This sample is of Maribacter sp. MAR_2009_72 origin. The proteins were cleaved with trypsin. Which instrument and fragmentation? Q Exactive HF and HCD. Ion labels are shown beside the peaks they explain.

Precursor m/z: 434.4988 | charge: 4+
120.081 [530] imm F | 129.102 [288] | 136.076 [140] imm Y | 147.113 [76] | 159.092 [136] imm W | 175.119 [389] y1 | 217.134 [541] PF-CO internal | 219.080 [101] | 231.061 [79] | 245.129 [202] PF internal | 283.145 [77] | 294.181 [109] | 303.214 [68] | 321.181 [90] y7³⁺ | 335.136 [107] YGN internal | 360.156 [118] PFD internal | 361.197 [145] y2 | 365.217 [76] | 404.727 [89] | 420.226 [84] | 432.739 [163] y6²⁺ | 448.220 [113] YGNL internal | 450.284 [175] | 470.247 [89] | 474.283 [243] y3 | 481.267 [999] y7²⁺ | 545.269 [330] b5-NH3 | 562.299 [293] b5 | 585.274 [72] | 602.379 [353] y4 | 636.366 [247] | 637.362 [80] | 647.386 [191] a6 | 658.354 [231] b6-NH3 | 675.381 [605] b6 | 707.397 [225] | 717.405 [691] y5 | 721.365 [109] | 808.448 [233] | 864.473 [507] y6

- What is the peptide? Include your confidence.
  KVYGNLVPFDKLWR [99%]

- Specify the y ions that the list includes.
  y1, y2, y3, y4, y5, y6 and y7.